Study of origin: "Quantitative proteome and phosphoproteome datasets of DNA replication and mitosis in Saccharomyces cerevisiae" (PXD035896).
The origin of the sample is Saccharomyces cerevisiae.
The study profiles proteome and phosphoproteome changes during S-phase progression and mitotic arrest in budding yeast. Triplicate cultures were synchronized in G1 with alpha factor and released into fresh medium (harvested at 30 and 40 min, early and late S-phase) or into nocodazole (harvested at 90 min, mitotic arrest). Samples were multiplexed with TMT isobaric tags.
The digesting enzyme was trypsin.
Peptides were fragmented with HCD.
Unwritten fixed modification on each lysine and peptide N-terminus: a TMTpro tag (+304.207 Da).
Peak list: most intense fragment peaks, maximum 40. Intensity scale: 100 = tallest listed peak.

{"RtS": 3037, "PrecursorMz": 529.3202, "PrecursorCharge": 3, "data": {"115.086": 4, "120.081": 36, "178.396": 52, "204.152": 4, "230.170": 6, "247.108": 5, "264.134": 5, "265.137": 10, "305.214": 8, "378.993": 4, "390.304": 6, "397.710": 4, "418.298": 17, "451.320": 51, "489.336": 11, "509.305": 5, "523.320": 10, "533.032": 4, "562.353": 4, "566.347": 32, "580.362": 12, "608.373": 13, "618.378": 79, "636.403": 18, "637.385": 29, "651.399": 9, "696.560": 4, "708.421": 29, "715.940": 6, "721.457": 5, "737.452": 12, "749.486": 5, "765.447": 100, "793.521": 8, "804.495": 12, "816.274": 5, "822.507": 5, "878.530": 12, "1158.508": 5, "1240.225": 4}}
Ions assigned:
m/z 451.320: y1+ +K
m/z 566.347: y2+ +D
m/z 637.385: y3+ +A
m/z 708.421: y4+ +A
m/z 418.298: b1+ +I
m/z 489.336: b2+ +A
m/z 618.378: b3+ +E
m/z 765.447: b4+ +F
m/z 878.530: b5+ +L
m/z 390.304: a1+
m/z 737.452: a4+
m/z 523.320: prec-H2O+++
m/z 120.081: imm. F
m/z 305.214: intact tag
Peptide matches:
- IAEFLAADK 99%
Modifications: only the fixed ones; Theoretical neutral mass: 1584.9372 Da; Error: +1.0 ppm; Explained intensity: 66%; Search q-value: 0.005; Measured neutral mass: 1584.939 Da; Order taken from the database: none